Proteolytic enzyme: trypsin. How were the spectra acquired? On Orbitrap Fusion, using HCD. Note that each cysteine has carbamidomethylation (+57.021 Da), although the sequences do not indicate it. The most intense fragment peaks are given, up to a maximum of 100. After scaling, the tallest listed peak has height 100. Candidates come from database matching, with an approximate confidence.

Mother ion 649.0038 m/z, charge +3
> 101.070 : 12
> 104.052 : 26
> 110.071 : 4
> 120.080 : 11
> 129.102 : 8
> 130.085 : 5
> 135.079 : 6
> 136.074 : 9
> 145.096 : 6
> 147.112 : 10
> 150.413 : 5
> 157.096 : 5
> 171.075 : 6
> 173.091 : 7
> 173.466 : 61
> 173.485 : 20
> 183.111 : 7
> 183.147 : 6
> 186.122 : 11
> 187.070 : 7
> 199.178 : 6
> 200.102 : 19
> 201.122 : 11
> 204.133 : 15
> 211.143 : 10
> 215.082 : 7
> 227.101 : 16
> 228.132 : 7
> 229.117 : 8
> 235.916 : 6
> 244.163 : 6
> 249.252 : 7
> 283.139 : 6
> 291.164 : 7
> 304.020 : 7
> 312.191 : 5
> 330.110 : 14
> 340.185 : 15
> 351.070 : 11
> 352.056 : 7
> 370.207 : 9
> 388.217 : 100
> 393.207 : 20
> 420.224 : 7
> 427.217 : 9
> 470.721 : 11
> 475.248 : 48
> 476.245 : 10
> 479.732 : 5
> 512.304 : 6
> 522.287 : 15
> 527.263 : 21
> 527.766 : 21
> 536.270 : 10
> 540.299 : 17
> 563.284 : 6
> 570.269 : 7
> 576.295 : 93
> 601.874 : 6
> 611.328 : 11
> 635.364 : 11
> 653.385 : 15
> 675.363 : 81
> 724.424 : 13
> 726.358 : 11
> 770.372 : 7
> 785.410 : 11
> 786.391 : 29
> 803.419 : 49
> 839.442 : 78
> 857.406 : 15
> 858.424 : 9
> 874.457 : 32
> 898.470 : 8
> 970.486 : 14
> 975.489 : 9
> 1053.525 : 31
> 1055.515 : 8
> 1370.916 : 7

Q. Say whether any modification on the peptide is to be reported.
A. No, there is none to report.

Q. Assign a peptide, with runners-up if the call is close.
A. IPEISIADMTAQVTSPSGK (98%)

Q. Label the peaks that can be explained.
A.
101.070 → imm. Q
104.052 → imm. M
129.102 → y1-H2O
130.085 → y1-NH3
145.096 → int(TA-CO)
147.112 → y1
173.091 → int(TA)
183.111 → int(IS-H2O)
183.147 → a2
186.122 → y2-H2O
187.070 → int(AD)
200.102 → int(AQ)
201.122 → int(IS)
204.133 → y2
211.143 → b2
227.101 → int(PE)
228.132 → int(QV)
291.164 → y3
312.191 → a3
340.185 → b3
370.207 → y4-H2O
388.217 → y4
393.207 → y8-H2O(2+)
427.217 → int(PEIS)
475.248 → y5
512.304 → a5
522.287 → b5-H2O
540.299 → b5
576.295 → y6
653.385 → b6
675.363 → y7
724.424 → b7
785.410 → y8-H2O
786.391 → y8-NH3
803.419 → y8
839.442 → b8
874.457 → y9
970.486 → b9
1053.525 → b10-H2O

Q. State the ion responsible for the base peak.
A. The ion observed at m/z 388.217 is y4. It represents the last 4 residues (PSGK), charge 1+.